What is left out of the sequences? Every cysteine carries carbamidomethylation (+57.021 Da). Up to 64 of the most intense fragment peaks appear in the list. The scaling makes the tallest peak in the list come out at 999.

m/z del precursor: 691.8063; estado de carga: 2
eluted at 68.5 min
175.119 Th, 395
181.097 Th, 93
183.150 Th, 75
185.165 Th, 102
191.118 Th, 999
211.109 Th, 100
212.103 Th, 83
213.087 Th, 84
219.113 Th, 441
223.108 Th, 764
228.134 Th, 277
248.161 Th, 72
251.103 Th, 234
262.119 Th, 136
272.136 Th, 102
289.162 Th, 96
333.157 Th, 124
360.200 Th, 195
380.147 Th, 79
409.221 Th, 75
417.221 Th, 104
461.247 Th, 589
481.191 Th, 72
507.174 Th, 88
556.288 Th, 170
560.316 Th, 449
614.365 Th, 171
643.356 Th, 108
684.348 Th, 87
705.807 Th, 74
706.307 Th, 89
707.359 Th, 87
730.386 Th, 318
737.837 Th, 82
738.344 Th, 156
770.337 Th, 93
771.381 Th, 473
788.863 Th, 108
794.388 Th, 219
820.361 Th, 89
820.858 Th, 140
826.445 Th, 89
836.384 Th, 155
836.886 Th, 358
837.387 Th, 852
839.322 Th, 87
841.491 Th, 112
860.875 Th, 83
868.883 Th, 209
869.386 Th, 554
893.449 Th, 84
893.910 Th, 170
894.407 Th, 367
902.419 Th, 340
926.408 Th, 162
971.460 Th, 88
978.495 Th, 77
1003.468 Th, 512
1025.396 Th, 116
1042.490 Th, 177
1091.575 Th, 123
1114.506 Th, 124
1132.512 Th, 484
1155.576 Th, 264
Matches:
1. SYETMSQFSFR (prob. 99%)
Elemental formula: C61H87N15O20S
Theoretical neutral mass: 1381.5973 Da
Precursor mass error: +0.6 ppm
Share of listed intensity explained: 27%
Bond coverage: 8 of 10
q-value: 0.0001
Species: Chlamydomonas reinhardtii
Measured neutral mass: 1381.598 Da
Residues whose order the peaks leave open: S1-Y2, S9-F10
Ion assignments: 175.119 is y1; 409.221 is y3; 556.288 is y4; 684.348 is y5; 771.381 is y6; 902.419 is y7; 1003.468 is y8; 1132.512 is y9; 251.103 is b2; 380.147 is b3; 481.191 is b4; 1114.506 is y9-H2O; 223.108 is a2

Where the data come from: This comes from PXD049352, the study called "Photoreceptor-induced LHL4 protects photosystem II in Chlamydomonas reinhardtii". Species of origin: Chlamydomonas reinhardtii. The protease used was trypsin. Spectra from Orbitrap Exploris 480.